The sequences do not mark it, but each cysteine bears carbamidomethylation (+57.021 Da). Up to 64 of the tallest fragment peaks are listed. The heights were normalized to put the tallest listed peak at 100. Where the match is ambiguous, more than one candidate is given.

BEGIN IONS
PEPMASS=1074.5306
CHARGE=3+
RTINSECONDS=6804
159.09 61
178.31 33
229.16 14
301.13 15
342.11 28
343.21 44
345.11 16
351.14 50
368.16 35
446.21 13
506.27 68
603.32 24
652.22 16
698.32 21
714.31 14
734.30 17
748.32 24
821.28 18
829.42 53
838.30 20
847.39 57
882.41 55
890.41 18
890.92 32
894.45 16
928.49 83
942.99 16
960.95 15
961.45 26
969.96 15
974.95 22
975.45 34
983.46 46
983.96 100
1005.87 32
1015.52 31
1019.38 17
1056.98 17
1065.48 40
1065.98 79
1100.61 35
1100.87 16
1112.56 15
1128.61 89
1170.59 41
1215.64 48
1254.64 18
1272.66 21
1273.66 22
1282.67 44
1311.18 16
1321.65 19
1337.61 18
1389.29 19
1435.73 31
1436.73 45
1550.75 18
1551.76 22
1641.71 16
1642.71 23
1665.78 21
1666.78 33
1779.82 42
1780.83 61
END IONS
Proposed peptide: RLSEPAELTDAVKVM(+15.99)DLPTQEPALGTTCY
Match confidence: 90%
Alternatives: n/a
Modified residues: oxidation on M15
Molecular formula: C138H225N35O49S2
Bonds covered: 7 of 28
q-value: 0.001
Source protein: Prostate-specific antigen (KLK3, P07288)
Location: 125-153
Taxon: Homo sapiens
Order taken from the database: R1-D10, A11-V12, K13-L17, P18-E21, P22-A23, G25-T27, C28-Y29
Explained peaks:
342.11  y2
714.31  y6
882.41  y8
942.99  b17++
961.45  y17-H2O++
1112.56  b10
1170.59  b21++
1254.64  b23++
1282.67  b12
1311.18  b24++
1337.61  y12

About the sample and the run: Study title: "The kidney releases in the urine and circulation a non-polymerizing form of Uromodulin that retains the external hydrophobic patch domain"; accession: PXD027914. The biological material was derived from Homo sapiens. Recorded for this sample: method: Orbitrap Fusion Lumos, chymotrypsin digest, EThcD. Protein cleavage by chymotrypsin. Frag. method: HCD.